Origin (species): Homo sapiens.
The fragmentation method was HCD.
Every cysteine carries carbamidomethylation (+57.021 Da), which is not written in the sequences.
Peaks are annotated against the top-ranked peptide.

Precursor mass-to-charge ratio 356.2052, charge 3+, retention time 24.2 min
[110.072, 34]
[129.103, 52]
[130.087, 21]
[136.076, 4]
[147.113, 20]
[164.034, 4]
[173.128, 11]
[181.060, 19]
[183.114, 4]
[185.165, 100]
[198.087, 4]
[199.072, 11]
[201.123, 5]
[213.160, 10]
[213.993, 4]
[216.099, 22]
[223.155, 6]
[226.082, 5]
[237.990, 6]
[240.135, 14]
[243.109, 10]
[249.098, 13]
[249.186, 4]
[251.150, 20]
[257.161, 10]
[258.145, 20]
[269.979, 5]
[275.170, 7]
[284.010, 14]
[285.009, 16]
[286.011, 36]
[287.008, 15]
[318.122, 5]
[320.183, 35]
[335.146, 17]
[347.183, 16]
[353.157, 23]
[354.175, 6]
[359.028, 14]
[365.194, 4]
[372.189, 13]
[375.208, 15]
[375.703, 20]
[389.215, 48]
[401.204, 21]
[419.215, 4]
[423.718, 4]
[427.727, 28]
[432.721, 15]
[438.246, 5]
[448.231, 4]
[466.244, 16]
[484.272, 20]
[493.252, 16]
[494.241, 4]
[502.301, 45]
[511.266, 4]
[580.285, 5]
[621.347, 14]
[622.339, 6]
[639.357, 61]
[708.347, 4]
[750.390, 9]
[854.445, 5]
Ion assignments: 147.113 y1 +K, 275.170 y2 +Q, 389.215 y3 +N, 502.301 y4 +L, 639.357 y5 +H, 320.183 y5++, 854.445 y7 +SQ, 427.727 y7++, 484.272 y8++ +L, 213.160 b2 +VL, 129.103 y1-H2O, 130.087 y1-NH3, 257.161 y2-H2O, 258.145 y2-NH3, 372.189 y3-NH3, 622.339 y5-NH3, 750.390 y6-NH3, 375.703 y6-NH3++, 419.215 y7-NH3++, 185.165 a2, 173.128 int. LS-CO, 183.114 int. LS-H2O, 198.087 int. SQ-H2O, 201.123 int. LS, 216.099 int. SQ, 223.155 int. HL-CO, 243.109 int. NQ, 251.150 int. HL, 335.146 int. SQH-H2O, 353.157 int. SQH, 365.194 int. HLN, 466.244 int. LSQH, 493.252 int. QHLN, 110.072 immonium H
Sequence: VLSQHLNQK (prob. 0.99)
Modifications: none
Chemical formula: C46H79N15O14
Precursor mass error: +0.6 ppm
Explained intensity: 71%
Backbone bonds with an ion: 7 of 8
Source protein: HLA class II histocompatibility antigen, DM beta chain (HLA-DMB, P28068)
Protein positions: 75-83
Precursor neutral mass: 1065.594 Da
Order not shown by the fragments: S3-Q4